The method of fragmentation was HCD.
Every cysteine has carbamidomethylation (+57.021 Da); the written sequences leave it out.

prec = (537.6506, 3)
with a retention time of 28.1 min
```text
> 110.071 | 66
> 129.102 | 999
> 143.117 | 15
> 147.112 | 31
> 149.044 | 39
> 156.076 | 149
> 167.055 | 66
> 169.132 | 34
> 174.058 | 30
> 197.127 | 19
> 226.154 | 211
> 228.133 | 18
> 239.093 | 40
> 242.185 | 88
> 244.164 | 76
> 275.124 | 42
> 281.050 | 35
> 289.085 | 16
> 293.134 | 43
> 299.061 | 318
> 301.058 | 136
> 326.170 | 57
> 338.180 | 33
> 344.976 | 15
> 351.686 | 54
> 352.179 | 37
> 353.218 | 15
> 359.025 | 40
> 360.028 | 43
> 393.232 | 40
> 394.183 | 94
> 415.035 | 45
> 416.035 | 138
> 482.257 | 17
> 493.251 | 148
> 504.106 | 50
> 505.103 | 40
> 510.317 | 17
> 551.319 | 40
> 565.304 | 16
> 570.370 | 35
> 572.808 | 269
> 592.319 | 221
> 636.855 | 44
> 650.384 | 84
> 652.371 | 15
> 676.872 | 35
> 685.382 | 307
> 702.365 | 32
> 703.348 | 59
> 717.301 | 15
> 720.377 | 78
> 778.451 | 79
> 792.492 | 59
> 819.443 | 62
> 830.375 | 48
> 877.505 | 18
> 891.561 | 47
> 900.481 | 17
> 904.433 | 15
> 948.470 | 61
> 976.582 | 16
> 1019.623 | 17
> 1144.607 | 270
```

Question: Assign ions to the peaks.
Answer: y1 at 156.076 | y2 at 293.134 | y3 at 394.183 | y4 at 493.251 | y5 at 592.319 | y6 at 720.377 | y7 at 819.443 | y10 at 1144.607 | y10^2 at 572.808 | y11^2 at 636.855 | y12^2 at 685.382 | b2 at 242.185 | b7 at 792.492 | b8 at 891.561 | b9 at 1019.623 | b9^2 at 510.317 | y2-H2O at 275.124 | y6-H2O at 702.365 | y6-NH3 at 703.348 | y6-H2O^2 at 351.686 | y6-NH3^2 at 352.179 | y12-NH3^2 at 676.872 | int(PV-CO) at 169.132 | int(PV) at 197.127 | int(KP) at 226.154 | int(VQ) at 228.133 | int(PVE) at 326.170 | int(VTH) at 338.180 | int(PKPVE) at 551.319 | int(PKPVEV) at 650.384 | immonium H at 110.071

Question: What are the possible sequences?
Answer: IKPKPVEVQVVTHH, 99%

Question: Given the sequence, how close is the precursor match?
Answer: The calculated m/z comes out at 537.6507, for an error of -0.3 ppm.